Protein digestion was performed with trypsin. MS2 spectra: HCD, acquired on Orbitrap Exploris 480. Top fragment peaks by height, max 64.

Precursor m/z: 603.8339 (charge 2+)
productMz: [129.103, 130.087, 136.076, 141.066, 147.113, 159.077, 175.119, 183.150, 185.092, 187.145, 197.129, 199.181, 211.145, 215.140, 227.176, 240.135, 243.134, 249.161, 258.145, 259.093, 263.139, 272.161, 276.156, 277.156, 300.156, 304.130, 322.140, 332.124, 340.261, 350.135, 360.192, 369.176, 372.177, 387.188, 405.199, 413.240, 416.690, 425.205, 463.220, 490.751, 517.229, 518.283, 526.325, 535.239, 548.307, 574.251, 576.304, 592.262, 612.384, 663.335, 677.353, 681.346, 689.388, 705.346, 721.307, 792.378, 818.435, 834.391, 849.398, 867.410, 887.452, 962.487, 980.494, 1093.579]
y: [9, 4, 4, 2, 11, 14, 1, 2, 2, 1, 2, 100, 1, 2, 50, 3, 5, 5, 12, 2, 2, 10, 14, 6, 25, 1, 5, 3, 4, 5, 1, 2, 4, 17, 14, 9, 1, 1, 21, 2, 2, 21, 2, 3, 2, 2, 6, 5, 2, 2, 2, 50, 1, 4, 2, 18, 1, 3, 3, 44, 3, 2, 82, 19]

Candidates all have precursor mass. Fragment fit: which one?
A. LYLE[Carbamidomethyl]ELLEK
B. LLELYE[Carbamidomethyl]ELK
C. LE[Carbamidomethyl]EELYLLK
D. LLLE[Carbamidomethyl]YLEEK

Choice D (LLLE[Carbamidomethyl]YLEEK). Looking at matched b and y ions, we get 7 for A, 6 for B, 4 for C and 13 for D.

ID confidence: 90%
Peak annotations: y1 (147.113) | y2 (276.156) | y3 (405.199) | y4 (518.283) | y5 (681.346) | y6 (867.410) | y7 (980.494) | y7^2 (490.751) | y8 (1093.579) | b2 (227.176) | b3 (340.261) | b4 (526.325) | b5 (689.388) | y1-18 (129.103) | y1-17 (130.087) | y2-18 (258.145) | y3-18 (387.188) | y5-18 (663.335) | y6-18 (849.398) | y6-18^2 (425.205) | y7-18 (962.487) | a2 (199.181) | internal LE-28 (215.140) | internal LE (243.134) | internal YL-28 (249.161) | internal EE (259.093) | internal LE[Carbamidomethyl]-28 (272.161) | internal YL (277.156) | internal LE[Carbamidomethyl] (300.156) | internal E[Carbamidomethyl]Y-28 (322.140) | internal E[Carbamidomethyl]Y-18 (332.124) | internal E[Carbamidomethyl]Y (350.135) | internal LEE (372.177) | internal LLE[Carbamidomethyl] (413.240) | internal LE[Carbamidomethyl]Y (463.220) | internal YLEE (535.239) | internal LLE[Carbamidomethyl]Y (576.304) | internal E[Carbamidomethyl]YLE (592.262) | immonium Y (136.076)